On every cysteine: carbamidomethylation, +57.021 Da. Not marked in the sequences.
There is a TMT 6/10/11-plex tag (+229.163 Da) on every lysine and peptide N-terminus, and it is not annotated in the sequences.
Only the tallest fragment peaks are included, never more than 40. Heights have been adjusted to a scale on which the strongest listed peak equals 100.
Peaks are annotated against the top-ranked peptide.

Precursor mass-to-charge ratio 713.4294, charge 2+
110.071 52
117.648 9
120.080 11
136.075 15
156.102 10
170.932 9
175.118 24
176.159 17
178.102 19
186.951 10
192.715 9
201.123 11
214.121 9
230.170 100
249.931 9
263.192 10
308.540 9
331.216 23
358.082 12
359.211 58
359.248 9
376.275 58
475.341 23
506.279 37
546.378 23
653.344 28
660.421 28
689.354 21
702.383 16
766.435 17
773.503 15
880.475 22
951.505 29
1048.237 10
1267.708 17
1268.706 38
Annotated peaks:
| m/z | ion |
|---|---|
| 376.275 | y1 |
| 475.341 | y2 |
| 546.378 | y3 |
| 660.421 | y4 |
| 773.503 | y5 |
| 359.211 | b1 |
| 506.279 | b2 |
| 653.344 | b3 |
| 766.435 | b4 |
| 880.475 | b5 |
| 951.505 | b6 |
| 359.248 | y1-17 |
| 331.216 | a1 |
| 120.080 | F immonium |
| 230.170 | whole tag |
ID: EFFLNAVK
Probability correct: 99%
PTMs: only the fixed ones
Error: +0.6 ppm
Share of listed intensity explained: 59%
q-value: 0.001
Protein's organism: Nematostella vectensis
Precursor neutral mass: 1424.844 Da
Order not shown by the fragments: none

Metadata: Material from Nematostella vectensis was analysed. Sample conditions: material: decellularized mesoglea (extracellular matrix). The enzyme used for digestion was trypsin. Acquisition was done on Q Exactive.